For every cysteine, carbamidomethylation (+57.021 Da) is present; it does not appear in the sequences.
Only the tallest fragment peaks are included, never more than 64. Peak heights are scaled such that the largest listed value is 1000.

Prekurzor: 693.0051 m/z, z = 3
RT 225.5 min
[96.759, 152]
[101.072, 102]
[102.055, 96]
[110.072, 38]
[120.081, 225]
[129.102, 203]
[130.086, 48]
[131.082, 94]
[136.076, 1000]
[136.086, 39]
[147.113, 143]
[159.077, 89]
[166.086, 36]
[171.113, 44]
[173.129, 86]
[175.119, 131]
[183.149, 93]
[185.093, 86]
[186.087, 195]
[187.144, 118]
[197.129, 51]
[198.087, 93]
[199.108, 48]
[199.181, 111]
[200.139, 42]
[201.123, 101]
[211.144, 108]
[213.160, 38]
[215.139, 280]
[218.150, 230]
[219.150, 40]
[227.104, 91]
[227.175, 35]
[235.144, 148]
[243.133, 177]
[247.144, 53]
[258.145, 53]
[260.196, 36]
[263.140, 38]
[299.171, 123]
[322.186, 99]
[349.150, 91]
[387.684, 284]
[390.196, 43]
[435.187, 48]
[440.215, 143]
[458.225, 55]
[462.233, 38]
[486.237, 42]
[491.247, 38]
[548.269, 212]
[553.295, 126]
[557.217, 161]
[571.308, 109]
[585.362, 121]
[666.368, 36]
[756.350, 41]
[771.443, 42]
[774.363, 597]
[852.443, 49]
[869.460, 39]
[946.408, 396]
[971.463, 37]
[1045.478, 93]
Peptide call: LENTILGQYVGDPEGTGDAK
Assignment confidence: confident, 99%
Precursor mass error: -3.7 ppm
Matched intensity: 76%
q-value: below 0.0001
Protein match: Glucose-6-phosphate 1-dehydrogenase (TRIADDRAFT_24087, B3RUQ3)
Protein positions: 262-281
Order not shown by the fragments: L1-E2, N3-T4, L6-Y9, G11-D12, P13-E14, G17-D18
Fragment ions:
immonium Y 136.076
y8 774.363
y10 946.408
y8++ 387.684
a2 215.139
y2 218.150
y6 548.269
y1-H2O 129.102
int GQ 186.087
b2 243.133
int PEGTGD 557.217
int YV-CO 235.144
b4-H2O 440.215
y1 147.113
b5-H2O 553.295
int LGQ 299.171
int IL-CO 199.181
b5 571.308
immonium Q 101.072
y2-NH3 201.123
immonium E 102.055
int GT-CO 131.082
y11 1045.478
int PE 227.104
int GQY 349.150
int GT 159.077
b4 458.225
b8-NH3 852.443
int YVGD 435.187
int PE-CO 199.108
y1-NH3 130.086
int LG 171.113
y4 390.196
y2-H2O 200.139
y8-H2O 756.350
int LGQY 462.233
y5 491.247
int YV 263.140
int IL 227.175

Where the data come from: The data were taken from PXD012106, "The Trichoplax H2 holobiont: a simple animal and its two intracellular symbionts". Sampled organism(s): Trichoplax sp. H2. Experimental condition: material: whole animals. The peptides result from digestion with trypsin. Fragmentation was carried out by HCD, with Q Exactive as the instrument.